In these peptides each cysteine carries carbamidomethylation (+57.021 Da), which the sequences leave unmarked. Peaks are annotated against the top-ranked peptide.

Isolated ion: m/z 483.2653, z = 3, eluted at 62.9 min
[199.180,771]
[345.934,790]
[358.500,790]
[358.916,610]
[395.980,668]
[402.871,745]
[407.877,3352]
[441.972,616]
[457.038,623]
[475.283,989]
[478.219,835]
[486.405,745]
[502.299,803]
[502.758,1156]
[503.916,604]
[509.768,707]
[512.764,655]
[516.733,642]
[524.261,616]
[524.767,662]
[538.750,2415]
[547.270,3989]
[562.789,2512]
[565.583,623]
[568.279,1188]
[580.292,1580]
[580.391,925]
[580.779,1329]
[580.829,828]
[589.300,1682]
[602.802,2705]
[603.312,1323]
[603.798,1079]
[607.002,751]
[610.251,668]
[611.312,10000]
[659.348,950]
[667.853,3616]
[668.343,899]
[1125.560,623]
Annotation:
a2: 199.180
y12³⁺: 407.877
y5: 502.299
y11²⁺: 562.789
y12-NH3²⁺: 602.802
y12²⁺: 611.312
y13-NH3²⁺: 659.348
y13²⁺: 667.853
Proposed peptides:
1. ILPTLEAVAALGNK and a calcium ion in place of two protons (+37.947 Da), position not fixed by the fragments - 0.30
Neutral mass: 1446.774 Da

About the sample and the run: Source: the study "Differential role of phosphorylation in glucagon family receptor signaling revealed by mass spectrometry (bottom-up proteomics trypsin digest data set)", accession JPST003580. The sample comes from Homo sapiens. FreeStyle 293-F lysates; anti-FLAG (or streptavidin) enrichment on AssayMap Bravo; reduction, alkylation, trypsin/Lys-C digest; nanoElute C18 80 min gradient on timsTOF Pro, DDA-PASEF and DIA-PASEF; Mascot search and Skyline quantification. Protein digestion was performed with trypsin.